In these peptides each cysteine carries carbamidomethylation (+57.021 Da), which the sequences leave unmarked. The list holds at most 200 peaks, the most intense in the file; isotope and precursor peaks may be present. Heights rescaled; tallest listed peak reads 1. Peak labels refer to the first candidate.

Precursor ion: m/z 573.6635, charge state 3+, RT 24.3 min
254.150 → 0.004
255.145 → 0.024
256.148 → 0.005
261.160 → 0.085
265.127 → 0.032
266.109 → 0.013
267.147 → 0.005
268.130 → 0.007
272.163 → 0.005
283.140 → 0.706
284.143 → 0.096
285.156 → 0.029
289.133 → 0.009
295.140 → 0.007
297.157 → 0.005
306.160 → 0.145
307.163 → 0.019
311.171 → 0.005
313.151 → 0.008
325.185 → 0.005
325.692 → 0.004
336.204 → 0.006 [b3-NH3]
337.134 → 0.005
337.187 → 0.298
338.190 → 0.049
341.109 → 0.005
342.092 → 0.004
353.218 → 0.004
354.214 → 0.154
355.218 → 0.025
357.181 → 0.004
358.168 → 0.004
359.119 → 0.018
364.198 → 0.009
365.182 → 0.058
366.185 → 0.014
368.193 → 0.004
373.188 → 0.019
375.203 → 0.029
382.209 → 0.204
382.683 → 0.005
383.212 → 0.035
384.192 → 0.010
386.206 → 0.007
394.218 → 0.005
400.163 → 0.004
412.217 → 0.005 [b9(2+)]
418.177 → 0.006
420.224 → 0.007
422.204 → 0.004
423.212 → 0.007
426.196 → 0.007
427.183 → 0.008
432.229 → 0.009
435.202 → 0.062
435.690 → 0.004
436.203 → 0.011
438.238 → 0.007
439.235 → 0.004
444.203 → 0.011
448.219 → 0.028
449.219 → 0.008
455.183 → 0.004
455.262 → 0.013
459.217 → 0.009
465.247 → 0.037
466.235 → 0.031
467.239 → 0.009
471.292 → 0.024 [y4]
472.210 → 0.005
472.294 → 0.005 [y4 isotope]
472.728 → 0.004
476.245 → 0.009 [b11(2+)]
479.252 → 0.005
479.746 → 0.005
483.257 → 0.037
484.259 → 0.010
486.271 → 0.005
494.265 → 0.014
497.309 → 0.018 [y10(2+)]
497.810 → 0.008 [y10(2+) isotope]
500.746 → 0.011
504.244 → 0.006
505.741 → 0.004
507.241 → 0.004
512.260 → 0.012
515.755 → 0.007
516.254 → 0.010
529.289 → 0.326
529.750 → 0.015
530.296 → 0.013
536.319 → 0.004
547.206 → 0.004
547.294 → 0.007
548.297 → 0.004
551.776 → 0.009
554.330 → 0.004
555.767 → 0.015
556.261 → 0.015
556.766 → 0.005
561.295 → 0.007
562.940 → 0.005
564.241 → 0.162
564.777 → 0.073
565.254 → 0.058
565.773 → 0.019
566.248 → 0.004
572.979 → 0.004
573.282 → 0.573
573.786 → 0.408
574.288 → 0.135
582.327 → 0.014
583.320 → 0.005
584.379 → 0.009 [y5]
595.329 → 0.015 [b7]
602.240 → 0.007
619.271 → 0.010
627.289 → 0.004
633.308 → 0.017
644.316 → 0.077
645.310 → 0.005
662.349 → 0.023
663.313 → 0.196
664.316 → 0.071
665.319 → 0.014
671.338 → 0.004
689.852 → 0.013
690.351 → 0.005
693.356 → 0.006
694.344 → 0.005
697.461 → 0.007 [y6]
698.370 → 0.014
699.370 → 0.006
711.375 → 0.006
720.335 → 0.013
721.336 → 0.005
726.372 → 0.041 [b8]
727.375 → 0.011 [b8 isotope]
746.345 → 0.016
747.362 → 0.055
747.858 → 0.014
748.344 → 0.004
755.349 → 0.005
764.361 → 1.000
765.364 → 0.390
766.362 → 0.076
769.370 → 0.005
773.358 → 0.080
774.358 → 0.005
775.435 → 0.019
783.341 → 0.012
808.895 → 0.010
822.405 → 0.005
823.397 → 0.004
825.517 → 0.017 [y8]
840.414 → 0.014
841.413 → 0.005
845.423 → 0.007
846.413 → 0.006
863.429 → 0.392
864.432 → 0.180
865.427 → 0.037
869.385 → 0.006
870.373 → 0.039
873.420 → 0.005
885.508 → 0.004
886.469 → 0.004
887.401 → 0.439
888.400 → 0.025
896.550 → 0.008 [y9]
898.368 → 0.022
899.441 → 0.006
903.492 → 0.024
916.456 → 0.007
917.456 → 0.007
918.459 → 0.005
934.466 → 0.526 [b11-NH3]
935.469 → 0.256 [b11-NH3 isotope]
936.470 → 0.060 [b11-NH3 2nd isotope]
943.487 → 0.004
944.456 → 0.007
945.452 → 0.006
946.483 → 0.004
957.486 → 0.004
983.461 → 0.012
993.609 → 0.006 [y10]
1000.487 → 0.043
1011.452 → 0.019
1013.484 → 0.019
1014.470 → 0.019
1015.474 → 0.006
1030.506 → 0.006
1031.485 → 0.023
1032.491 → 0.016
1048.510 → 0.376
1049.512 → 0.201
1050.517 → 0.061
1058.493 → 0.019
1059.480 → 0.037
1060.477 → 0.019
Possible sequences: {"VRPAGGGMPAGALLPQVK": "60%"}
Neutral mass: 1717.969 Da
Likely interfering peptide: FLNEDPWAR, charge 2, m/z 574.28; its peaks: b2 261.160, b3 375.203, b4 504.244, y4 529.289, b5 619.271, y5 644.316, y6 773.358, y7 887.401, y8 1000.487

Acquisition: This sample is of Myxococcus xanthus DK 1622 origin. Sample conditions: strain: DK1622 background; material: cells. The proteins were cleaved with trypsin. Setup: Orbitrap Exploris 480, HCD.